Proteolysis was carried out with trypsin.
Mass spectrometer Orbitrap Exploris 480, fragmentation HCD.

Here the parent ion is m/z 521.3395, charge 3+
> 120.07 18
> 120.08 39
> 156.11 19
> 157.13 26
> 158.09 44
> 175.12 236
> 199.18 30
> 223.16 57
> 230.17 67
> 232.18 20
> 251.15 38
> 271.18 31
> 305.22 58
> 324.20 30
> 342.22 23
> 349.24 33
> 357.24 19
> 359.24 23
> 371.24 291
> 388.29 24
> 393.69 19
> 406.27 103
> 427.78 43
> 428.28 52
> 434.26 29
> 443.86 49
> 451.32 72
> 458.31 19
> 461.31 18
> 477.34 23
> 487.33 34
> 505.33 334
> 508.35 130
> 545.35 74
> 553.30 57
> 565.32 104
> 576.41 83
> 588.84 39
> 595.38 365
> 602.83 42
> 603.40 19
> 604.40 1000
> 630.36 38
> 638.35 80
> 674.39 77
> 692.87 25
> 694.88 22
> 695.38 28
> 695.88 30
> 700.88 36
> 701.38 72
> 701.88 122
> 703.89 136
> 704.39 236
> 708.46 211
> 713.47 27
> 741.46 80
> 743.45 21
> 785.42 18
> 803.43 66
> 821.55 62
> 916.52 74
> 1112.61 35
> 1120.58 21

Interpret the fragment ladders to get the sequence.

With a charge of 3+, the precursor at m/z 521.3395 amounts to 1560.997 Da as a neutral molecule.

Beginning at water plus a proton (19.018), read the y ions from the C-terminus:
y1 451.32: +432.30 = K(+304.21)
y2 508.35: +57.03 = G
y3 595.38: +87.03 = S
y4 708.46: +113.08 = L/I
y5 821.55: +113.09 = L/I
Difference between MH+ and the last y ion: 740.45 = a gap (residues unknown)

b fragments, read from the N-terminus, starting with one proton (1.007):
b1 406.27: +405.26 = T with the terminal +304.21
b2 505.33: +99.06 = V
b3 604.40: +99.07 = V
b4 741.46: +137.06 = H

Match = (+304.21)-TVVHLLSGK(+304.21), mass (calc.) = 1560.985 Da. These steps cannot tell L from I.

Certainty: very strong, 99%
Annotation: 223.16 -> HL-CO internal, 251.15 -> HL internal, 305.22 -> cleaved tag, 371.24 -> b4++, 406.27 -> b1, 427.78 -> b5++, 451.32 -> y1, 477.34 -> a2, 487.33 -> b2-H2O, 505.33 -> b2, 508.35 -> y2, 576.41 -> a3, 595.38 -> y3, 604.40 -> b3, 708.46 -> y4, 713.47 -> a4, 741.46 -> b4, 821.55 -> y5
Further peaks fit a co-eluting peptide: (+304.21)-EGRLEESVALR/3 at m/z 521.64, with 175.12 -> y1, 359.24 -> y3, 458.31 -> y4, 545.35 -> y5, 674.39 -> y6, 803.43 -> y7, 916.52 -> y8